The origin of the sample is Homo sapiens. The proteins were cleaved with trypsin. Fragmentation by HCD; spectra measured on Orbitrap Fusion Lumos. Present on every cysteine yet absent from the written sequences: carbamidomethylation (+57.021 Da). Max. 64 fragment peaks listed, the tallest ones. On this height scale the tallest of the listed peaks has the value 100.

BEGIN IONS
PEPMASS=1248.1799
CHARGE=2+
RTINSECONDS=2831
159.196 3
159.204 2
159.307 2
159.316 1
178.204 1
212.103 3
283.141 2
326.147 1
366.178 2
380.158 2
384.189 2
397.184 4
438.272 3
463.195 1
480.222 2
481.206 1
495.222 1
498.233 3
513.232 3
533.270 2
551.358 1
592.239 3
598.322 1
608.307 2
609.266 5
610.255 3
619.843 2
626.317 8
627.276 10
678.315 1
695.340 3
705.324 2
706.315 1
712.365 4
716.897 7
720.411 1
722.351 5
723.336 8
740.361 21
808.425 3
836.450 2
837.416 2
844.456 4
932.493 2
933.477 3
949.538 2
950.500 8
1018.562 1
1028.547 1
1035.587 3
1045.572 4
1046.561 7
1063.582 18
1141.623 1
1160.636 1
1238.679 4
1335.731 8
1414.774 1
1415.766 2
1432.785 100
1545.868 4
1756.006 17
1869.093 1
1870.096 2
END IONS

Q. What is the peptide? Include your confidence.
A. NPNATELPLLPPPPSLPTIGAETR (0.99)

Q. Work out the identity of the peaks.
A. 212.103 = b2, 283.141 = int(PNA), 326.147 = b3, 380.158 = b4-NH3, 384.189 = int(PNAT), 397.184 = b4, 480.222 = b5-H2O, 481.206 = b5-NH3, 498.233 = b5, 513.232 = int(PNATE), 533.270 = y5, 609.266 = b6-H2O, 610.255 = b6-NH3, 619.843 = y12^2, 626.317 = int(PNATEL), 627.276 = b6, 712.365 = a7, 716.897 = y14^2, 722.351 = b7-H2O, 723.336 = b7-NH3, 740.361 = b7, 837.416 = b8, 844.456 = y8, 932.493 = b9-H2O, 933.477 = b9-NH3, 950.500 = b9, 1035.587 = a10, 1045.572 = b10-H2O, 1046.561 = b10-NH3, 1063.582 = b10, 1141.623 = y11, 1160.636 = b11, 1238.679 = y12, 1335.731 = y13, 1414.774 = y14-H2O, 1415.766 = y14-NH3, 1432.785 = y14, 1545.868 = y15, 1756.006 = y17, 1869.093 = y18, 1870.096 = y18 M+1